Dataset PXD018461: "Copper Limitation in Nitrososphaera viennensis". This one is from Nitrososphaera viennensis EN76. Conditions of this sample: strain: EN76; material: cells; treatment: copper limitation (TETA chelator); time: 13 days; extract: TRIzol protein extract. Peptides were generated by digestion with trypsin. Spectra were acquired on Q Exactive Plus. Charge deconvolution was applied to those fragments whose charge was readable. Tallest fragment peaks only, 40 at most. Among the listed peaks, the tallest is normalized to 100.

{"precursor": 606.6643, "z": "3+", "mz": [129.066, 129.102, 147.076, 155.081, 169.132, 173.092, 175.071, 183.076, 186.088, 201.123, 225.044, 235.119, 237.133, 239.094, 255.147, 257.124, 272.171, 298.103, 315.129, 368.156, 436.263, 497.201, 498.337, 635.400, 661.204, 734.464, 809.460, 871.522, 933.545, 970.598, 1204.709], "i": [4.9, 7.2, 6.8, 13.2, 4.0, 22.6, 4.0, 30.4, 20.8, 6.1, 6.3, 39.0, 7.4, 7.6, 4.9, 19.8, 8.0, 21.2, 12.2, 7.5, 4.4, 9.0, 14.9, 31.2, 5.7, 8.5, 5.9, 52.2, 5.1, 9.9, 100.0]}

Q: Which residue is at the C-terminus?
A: The residue is arginine (R).

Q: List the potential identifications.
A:
- EAGQEVPHVHVHIIPR (99%)

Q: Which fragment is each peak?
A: y10 = 1204.709, y7 = 871.522, int. PH = 235.119, y5 = 635.400, b2-H2O = 183.076, a2 = 173.092, int. GQ = 186.088, int. AGQ = 257.124, y4 = 498.337, int. GQE = 315.129, y8 = 970.598, b5-H2O = 497.201, y6 = 734.464, y2 = 272.171, b4-H2O = 368.156, int. HV = 237.133, y14^2 = 809.460, int. AG = 129.066, y2-NH3 = 255.147, y7^2 = 436.263

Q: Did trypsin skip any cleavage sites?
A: None were missed.

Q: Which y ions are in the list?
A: y2, y4, y5, y6, y7, y8, y10 and y14.

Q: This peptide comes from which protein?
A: Putiative histidine triad (HIT) protein (NVIE_012540, A0A060HQP8), residues 95 to 110.